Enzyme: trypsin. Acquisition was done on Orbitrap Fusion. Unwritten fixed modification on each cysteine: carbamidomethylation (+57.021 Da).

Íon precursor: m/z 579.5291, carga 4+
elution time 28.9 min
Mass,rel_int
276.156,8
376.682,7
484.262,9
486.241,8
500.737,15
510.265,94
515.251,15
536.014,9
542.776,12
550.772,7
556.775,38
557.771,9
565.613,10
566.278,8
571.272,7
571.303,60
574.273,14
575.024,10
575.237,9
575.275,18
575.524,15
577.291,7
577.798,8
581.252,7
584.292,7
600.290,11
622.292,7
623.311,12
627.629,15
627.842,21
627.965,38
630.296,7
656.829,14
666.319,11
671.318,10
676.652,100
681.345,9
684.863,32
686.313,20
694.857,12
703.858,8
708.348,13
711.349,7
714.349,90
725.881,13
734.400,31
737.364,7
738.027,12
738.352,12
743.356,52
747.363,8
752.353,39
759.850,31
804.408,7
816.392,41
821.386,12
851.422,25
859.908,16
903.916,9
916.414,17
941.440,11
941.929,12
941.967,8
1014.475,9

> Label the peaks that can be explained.
y2 (276.156) | y4 (510.265) | y8++ (515.251) | y17++++ (536.014) | y18++++ (557.771) | b10-H2O++ (566.278) | p-H2O++++ (575.024) | b10++ (575.275) | y15+++ (627.629) | y16+++ (676.652) | y17+++ (714.349) | y18+++ (743.356) | y7 (916.414) | y16++ (1014.475)

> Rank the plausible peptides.
SSLFNTDRIDHLYQDPHEK
Certainty: near certain, 99%
Other possibilities: none close